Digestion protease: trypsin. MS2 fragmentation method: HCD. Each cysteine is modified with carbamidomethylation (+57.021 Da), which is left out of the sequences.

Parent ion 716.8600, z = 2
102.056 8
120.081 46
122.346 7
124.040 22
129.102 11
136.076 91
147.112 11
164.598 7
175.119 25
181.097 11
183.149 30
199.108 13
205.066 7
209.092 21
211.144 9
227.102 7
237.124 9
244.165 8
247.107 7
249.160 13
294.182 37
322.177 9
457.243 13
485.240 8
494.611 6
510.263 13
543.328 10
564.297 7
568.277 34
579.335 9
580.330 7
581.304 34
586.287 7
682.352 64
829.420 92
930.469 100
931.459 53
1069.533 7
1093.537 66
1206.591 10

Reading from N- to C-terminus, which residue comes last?
Residue: arginine (R).

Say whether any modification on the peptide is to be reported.
Nope.

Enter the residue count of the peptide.
12 residues.

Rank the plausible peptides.
EPIYTFTASFTR (very strong)

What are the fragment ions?
* 175.119 = y1 +R
* 510.263 = y4 +SFT
* 581.304 = y5 +A
* 682.352 = y6 +T
* 829.420 = y7 +F
* 930.469 = y8 +T
* 1093.537 = y9 +Y
* 227.102 = b2 +EP
* 209.092 = b2-H2O
* 322.177 = b3-H2O
* 485.240 = b4-H2O
* 586.287 = b5-H2O
* 102.056 = a1
* 199.108 = a2
* 183.149 = PI-CO internal
* 211.144 = PI internal
* 120.081 = F immonium
* 136.076 = Y immonium

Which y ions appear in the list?
y1, y4, y5, y6, y7, y8 and y9.

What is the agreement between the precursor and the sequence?
The error is +1.4 ppm, given a calculated m/z of 716.8590.

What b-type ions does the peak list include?
b2.